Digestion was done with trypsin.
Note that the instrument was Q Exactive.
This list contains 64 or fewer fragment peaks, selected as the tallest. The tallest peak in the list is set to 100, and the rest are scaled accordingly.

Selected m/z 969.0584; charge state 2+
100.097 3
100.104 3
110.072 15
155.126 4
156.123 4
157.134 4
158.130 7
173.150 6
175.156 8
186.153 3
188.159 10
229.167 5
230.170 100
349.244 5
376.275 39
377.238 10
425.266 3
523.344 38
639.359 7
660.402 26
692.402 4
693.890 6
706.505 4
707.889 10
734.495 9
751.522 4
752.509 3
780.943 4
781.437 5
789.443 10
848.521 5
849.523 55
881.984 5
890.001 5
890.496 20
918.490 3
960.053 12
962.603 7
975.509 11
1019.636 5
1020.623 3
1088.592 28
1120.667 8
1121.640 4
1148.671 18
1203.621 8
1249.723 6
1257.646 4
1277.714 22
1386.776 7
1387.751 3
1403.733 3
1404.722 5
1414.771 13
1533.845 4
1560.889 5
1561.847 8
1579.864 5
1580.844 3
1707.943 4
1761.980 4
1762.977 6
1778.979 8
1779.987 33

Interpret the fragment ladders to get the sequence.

The precursor at m/z 969.0584 with charge 2+ has a neutral mass of 1936.102 Da.

y ions: C-terminus first, starting mass water plus a proton (19.018):
y1 376.275: +357.257 = K(+229.16)
y2 523.344: +147.069 = F
y3 660.402: +137.058 = H
y4 789.443: +129.041 = E
y5 918.490: +129.047 = E
y6 975.509: +57.019 = G
y7 1088.592: +113.083 = L/I
y8 1203.621: +115.029 = D
y9 1560.889: +357.268 = K(+229.16)
Last y ion to whole peptide (MH+): 376.22 = F with the terminal +229.16

From a start of one proton (1.007), the b ions read from the N-terminal end:
b1 377.238: +376.231 = F with the terminal +229.16
b2 734.495: +357.257 = K(+229.16)
b3 849.523: +115.028 = D
b4 962.603: +113.080 = L/I
b5 1019.636: +57.033 = G
b6 1148.671: +129.035 = E
b7 1277.714: +129.043 = E
b8 1414.771: +137.057 = H
b9 1561.847: +147.076 = F
From the final b ion to the full peptide (MH+, water subtracted): 357.25 = K(+229.16)

The match is the peptide [TMT6plex]-FK[TMT6plex]DLGEEHFK[TMT6plex]. Its calculated mass is 1936.103 Da. The ladders do not distinguish L from I.

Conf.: very strong, 99%
Fragment assignments:
376.275: y1
523.344: y2
660.402: y3
789.443: y4
918.490: y5
975.509: y6
1088.592: y7
1203.621: y8
1560.889: y9
780.943: y9(2+)
377.238: b1
734.495: b2
849.523: b3
962.603: b4
1019.636: b5
1148.671: b6
1277.714: b7
639.359: b7(2+)
1414.771: b8
707.889: b8(2+)
1561.847: b9
349.244: a1
706.505: a2
1249.723: a7
1386.776: a8
1533.845: a9
960.053: precursor-18(2+)
110.072: H immonium
230.170: whole tag
781.437: y9(2+) M+1